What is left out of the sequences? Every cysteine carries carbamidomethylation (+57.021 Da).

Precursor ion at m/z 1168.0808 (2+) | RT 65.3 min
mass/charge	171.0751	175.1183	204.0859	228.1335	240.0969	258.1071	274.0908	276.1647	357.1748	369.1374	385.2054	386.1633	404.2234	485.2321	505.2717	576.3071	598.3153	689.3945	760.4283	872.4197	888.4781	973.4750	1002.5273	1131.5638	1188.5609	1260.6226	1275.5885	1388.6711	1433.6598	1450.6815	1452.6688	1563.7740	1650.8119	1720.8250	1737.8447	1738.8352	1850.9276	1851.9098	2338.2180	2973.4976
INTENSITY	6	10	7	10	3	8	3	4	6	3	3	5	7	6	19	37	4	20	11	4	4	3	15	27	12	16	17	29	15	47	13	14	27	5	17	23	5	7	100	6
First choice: VQEQLSSLW(kyn)EENQALATQTR (fairly confident)
Mods: oxidation to kynurenine on W9
Molecular formula: C98H159N29O37
Monoisotopic mass: 2334.1452 Da
Cleavages seen: 18 of 19
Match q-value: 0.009
From protein: Laminin subunit alpha-5 (LAMA5, O15230)
Observed mass: 2334.147 Da
Order taken from the database: V1-Q2
Ions assigned: 175.1183: y1; 228.1335: b2; 240.0969: internal QE-18; 258.1071: internal QE; 276.1647: y2; 357.1748: b3; 386.1633: internal QEQ; 404.2234: y3; 485.2321: b4; 505.2717: y4; 576.3071: y5; 598.3153: b5; 689.3945: y6; 760.4283: y7; 888.4781: y8; 1002.5273: y9; 1131.5638: y10; 1260.6226: y11; 1433.6598: y12-17; 1450.6815: y12; 1563.7740: y13; 1650.8119: y14; 1720.8250: y15-17; 1737.8447: y15; 1738.8352: y15 isotope; 1850.9276: y16

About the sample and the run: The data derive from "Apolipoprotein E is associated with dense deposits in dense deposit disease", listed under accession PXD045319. This one is from Homo sapiens. Experimental condition: material: laser-microdissected glomeruli (FFPE kidney biopsy); clinical group: dense deposit disease. Proteins were subjected to digestion with trypsin.